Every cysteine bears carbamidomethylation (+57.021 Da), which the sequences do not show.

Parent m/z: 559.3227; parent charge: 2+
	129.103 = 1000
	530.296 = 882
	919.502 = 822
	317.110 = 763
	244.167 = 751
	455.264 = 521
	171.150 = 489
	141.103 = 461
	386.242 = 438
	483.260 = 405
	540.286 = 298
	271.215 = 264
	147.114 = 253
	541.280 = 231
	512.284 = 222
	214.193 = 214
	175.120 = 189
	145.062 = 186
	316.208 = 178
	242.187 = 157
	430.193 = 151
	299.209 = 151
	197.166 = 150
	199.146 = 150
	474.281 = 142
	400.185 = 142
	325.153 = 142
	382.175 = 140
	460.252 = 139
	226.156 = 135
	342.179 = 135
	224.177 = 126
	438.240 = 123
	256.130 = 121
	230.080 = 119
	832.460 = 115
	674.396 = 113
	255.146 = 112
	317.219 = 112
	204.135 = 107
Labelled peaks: {"171.150": "a2", "175.120": "y1", "199.146": "b2", "460.252": "y9^2", "474.281": "y4", "674.396": "y6", "832.460": "y8", "919.502": "y9"}
Putative peptide: VVSGTTVGNKR
Chance of being right: 0.99
Other possibilities: -
Calculated monoisotopic mass: 1116.6251 Da
Share of listed intensity explained: 19%

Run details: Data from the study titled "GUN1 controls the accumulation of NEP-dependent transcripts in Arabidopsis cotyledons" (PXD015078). Species sampled: Arabidopsis thaliana. The digesting enzyme was trypsin. Which instrument? Q Exactive.